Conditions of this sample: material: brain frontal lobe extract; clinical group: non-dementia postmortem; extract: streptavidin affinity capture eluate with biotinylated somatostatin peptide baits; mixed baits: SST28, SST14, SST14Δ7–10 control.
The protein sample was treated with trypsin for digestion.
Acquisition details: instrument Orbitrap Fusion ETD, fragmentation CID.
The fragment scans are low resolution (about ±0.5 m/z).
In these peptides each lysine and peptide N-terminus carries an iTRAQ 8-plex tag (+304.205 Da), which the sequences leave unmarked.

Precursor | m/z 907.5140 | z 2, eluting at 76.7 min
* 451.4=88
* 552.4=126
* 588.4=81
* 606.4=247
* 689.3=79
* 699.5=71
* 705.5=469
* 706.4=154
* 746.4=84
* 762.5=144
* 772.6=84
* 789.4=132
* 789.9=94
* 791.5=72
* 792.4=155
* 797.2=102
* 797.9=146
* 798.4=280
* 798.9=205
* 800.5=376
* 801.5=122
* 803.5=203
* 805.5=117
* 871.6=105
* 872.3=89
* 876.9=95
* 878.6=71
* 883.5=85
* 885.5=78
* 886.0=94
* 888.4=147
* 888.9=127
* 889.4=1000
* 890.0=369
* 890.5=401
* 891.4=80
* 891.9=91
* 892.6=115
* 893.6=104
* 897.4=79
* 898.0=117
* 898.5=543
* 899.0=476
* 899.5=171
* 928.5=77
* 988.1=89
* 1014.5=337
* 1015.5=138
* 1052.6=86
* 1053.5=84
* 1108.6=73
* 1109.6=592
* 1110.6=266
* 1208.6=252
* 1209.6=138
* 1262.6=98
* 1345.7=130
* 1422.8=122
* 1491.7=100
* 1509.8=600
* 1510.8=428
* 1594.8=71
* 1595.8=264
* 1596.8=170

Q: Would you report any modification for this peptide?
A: No, none.

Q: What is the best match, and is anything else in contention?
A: STLVGHDTFTK
ID confidence: 0.99

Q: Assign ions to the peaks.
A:
| m/z | ion |
|---|---|
| 1109.6 | y7 |
| 898.5 | precursor-H2O²⁺ |
| 705.5 | b4 |
| 800.5 | y4 |
| 1014.5 | b7 |
| 1110.6 | y7 13C |
| 1208.6 | y8 |
| 606.4 | b3 |
| 706.4 | b4 13C |
| 762.5 | b5 |
| 1209.6 | y8 13C |
| 1015.5 | b7 13C |
| 1345.7 | b10-H2O |
| 552.4 | y2 |
| 1422.8 | y10 |
| 801.5 | y4 13C |
| 871.6 | a6 |
| 1262.6 | b9 |
| 451.4 | y1 |
| 1052.6 | y6 |
| 588.4 | b3-H2O |
| 897.4 | y5-H2O |
| 699.5 | y3 |

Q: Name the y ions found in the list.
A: y1, y2, y3, y4, y6, y7, y8 and y10.

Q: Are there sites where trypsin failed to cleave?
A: None present.

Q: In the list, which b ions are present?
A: b3, b4, b5, b7 and b9.

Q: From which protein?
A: Streptavidin (P22629, Streptomyces avidinii), residues 146 to 156.